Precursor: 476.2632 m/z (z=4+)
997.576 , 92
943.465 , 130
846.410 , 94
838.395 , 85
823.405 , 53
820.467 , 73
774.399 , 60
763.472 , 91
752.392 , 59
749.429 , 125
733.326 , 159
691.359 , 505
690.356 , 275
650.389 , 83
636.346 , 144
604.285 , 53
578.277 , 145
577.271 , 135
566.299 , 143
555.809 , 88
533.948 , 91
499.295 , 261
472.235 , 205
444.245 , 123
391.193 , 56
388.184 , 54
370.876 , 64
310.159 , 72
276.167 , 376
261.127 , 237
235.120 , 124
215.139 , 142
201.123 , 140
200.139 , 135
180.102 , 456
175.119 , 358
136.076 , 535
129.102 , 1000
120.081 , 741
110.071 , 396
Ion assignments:
y5	650.39
y6 +I	763.47
y8 +PH	997.58
y8²⁺	499.30
b2 +KF	276.17
y1-H2O	129.10
imm H	110.07
imm F	120.08
imm Y	136.08
Peptide call: KFPMSQSVPHIYIQVK (more likely than not)

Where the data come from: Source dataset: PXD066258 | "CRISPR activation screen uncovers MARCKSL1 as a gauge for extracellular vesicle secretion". Species: Homo sapiens. The study asks how cells balance plasma membrane budding and late endosome fusion in extracellular vesicle release, following up a CRISPRa screen that identified MARCKSL1 as a regulator of CD63 surface display. These runs are gel bands from TurboID proximity biotinylation pull-downs used to find MARCKSL1 interaction partners in human cells. The proteins underwent trypsin digestion. Note that fragmentation was by HCD.